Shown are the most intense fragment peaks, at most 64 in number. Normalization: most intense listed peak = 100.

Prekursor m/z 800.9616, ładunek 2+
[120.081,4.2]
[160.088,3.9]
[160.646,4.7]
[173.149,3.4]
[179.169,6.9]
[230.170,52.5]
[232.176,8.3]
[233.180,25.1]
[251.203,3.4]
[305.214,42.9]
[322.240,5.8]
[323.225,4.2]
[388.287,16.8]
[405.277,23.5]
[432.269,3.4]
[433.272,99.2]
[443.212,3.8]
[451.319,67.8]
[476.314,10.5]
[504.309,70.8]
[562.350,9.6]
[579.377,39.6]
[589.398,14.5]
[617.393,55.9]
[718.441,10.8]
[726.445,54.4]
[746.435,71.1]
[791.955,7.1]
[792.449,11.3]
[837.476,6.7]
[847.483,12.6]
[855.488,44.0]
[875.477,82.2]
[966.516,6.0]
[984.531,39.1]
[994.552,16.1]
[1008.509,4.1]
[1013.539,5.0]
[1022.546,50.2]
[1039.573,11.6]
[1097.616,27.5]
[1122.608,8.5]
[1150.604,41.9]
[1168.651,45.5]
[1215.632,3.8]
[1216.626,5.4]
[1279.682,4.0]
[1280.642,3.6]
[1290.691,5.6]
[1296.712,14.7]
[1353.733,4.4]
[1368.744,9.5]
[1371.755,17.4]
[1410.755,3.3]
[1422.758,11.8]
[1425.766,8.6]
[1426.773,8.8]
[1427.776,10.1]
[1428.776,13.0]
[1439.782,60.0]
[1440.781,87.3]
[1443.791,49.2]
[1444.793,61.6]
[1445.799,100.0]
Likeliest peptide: [TMTpro]-QALEEFQK[TMTpro]
Est. probability: 0.99
Mods: a TMTpro tag on the N-terminus and a TMTpro tag on K8
Molecular formula: C60[13C]14H119N13[15N]4O21
Precursor error: -1.9 ppm
Intensity explained: 60%
Taxon: Homo sapiens
Marked peaks:
| m/z | ion |
|---|---|
| 120.081 | F immonium |
| 305.214 | cleaved tag |
| 405.277 | a1+ |
| 433.272 | b1+ |
| 443.212 | ALEE internal |
| 451.319 | y1+ |
| 476.314 | a2+ |
| 504.309 | b2+ |
| 562.350 | y2-NH3+ |
| 579.377 | y2+ |
| 589.398 | a3+ |
| 617.393 | b3+ |
| 718.441 | a4+ |
| 726.445 | y3+ |
| 746.435 | b4+ |
| 791.955 | parent-H2O++ |
| 792.449 | parent-NH3++ |
| 837.476 | y4-H2O+ |
| 847.483 | a5+ |
| 855.488 | y4+ |
| 875.477 | b5+ |
| 966.516 | y5-H2O+ |
| 984.531 | y5+ |
| 994.552 | a6+ |
| 1022.546 | b6+ |
| 1097.616 | y6+ |
| 1122.608 | a7+ |
| 1150.604 | b7+ |
| 1168.651 | y7+ |

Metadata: Source organism: Homo sapiens. Protein digestion was performed with trypsin. Recorded with HCD fragmentation (instrument: Orbitrap Exploris 480).